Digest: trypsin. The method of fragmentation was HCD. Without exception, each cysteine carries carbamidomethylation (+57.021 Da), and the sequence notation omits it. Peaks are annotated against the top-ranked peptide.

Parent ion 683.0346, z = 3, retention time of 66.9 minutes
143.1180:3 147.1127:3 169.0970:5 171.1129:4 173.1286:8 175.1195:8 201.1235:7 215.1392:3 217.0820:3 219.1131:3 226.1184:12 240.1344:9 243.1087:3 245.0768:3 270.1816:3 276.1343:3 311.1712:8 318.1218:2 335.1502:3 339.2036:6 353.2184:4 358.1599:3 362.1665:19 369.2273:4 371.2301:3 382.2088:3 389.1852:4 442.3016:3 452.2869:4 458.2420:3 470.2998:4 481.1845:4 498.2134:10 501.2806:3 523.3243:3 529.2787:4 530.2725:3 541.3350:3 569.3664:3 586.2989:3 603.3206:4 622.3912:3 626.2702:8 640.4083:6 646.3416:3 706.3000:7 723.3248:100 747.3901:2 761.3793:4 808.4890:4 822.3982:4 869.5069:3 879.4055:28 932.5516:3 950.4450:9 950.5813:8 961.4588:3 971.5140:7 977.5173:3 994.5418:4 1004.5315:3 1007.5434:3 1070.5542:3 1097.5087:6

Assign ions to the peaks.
{"y5": 723.3248, "y7": 879.4055, "y5(2+)": 362.1665, "int(PQ)": 226.1184, "y3": 498.2134, "int(APA)": 240.1344, "y8": 950.4450, "y4": 626.2702, "int(APAA)": 311.1712, "y1": 175.1195, "int(SL-CO)": 173.1286, "b11": 950.5813, "y5-NH3": 706.3000, "int(SL)": 201.1235, "y9": 1097.5087, "b7": 640.4083, "b4-H2O": 339.2036, "int(AP)": 169.0970, "b5": 470.2998, "b2": 171.1129, "int(PAAAFA)": 529.2787, "b5-H2O": 452.2869, "y3-NH3": 481.1845, "y6": 822.3982, "int(PQY)": 389.1852, "b9": 808.4890, "int(FAG)": 276.1343, "b6": 569.3664, "int(SLVA)": 371.2301, "int(AF)": 219.1131, "int(PAAAF)": 458.2420, "b7-H2O": 622.3912, "int(GVPQ)": 382.2088, "y2": 335.1502, "a5": 442.3016, "a2": 143.1180, "b3": 270.1816, "b11-H2O": 932.5516, "y2-NH3": 318.1218}

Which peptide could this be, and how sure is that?
LGVSLVAPAAAFAGVPQYCR
Estimated probability: 99%

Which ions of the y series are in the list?
y1, y2, y3, y4, y5, y6, y7, y8 and y9.